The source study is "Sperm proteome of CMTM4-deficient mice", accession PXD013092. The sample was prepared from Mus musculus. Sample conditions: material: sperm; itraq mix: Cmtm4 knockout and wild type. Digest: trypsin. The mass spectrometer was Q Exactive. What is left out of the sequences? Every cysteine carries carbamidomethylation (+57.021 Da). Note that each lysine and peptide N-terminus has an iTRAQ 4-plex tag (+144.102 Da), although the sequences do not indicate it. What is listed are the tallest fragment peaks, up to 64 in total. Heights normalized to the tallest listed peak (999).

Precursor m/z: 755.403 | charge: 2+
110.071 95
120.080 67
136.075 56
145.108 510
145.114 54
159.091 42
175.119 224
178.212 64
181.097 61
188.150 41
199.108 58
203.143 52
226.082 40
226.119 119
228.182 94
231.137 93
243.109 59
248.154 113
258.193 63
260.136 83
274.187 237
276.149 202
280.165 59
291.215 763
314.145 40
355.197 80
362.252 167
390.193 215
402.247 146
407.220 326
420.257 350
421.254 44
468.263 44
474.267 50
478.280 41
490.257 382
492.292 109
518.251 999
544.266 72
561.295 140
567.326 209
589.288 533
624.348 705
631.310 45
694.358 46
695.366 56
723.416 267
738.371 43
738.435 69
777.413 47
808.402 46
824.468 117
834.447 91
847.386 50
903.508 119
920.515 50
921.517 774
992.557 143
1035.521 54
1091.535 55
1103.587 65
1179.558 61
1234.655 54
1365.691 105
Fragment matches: 291.215 y1 +K; 420.257 y2 +E; 567.326 y3 +F; 624.348 y4 +G; 723.416 y5 +V; 824.468 y6 +T; 921.517 y7 +P; 992.557 y8 +A; 1234.655 y10 +NQ; 276.149 b1 +M; 390.193 b2 +N; 518.251 b3 +Q; 589.288 b4 +A; 274.187 y1-17; 402.247 y2-18; 903.508 y7-18; 1103.587 y9-17; 248.154 a1; 490.257 a3; 561.295 a4; 181.097 int. PT-18; 199.108 int. PT; 243.109 int. NQ; 314.145 int. NQA; 355.197 int. PTVG; 631.310 int. PTVGFE; 120.080 imm(F); 145.108 whole tag
Ranking: {"MNQAPTVGFEK": 0.99}
Elemental formula: C61[13C]6H108N16[15N]2O19S
Calculated monoisotopic mass: 1508.7901 Da
Matched intensity: 73%
Organism: Mus musculus
Stretches of unproven order: none